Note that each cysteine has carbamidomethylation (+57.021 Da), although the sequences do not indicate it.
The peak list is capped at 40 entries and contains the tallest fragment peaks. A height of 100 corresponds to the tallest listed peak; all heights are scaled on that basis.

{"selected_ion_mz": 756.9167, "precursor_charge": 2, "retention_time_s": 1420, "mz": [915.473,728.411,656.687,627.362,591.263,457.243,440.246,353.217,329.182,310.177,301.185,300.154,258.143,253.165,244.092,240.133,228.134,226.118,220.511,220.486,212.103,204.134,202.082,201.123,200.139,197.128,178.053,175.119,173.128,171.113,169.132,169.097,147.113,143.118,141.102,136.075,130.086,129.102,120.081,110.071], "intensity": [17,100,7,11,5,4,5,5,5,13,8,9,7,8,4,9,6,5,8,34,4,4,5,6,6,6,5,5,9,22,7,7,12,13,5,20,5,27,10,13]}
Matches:
* AVSIQVPVKDVDDK, probability 90%
PTMs: none
Mass error: -0.4 ppm
Matched intensity: 27%
Bond coverage: 5 of 13
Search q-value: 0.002
Protein match: 26S proteasome regulatory subunit RPN1, putative (PF3D7_0205900, O96153)
Residues: 8-21
Taxon: Plasmodium falciparum
Order not fixed by the main ion series: A1-V2, I4-V6, P7-K9, D10-D13
Peak identities:
m/z 129.102: y1-H2O
m/z 130.086: y1-NH3
m/z 143.118: a2
m/z 147.113: y1
m/z 171.113: b2
m/z 240.133: b3-H2O
m/z 258.143: b3
m/z 329.182: int SIQ
m/z 353.217: b4-H2O
m/z 591.263: y5
m/z 915.473: y8

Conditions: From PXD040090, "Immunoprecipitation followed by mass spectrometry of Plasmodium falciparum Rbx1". Sample: Plasmodium falciparum 3D7. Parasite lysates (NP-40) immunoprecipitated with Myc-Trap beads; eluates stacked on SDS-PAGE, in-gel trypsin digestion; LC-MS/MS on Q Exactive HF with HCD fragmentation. For digestion, trypsin was used. Fragmentation by HCD; spectra measured on Q Exactive HF.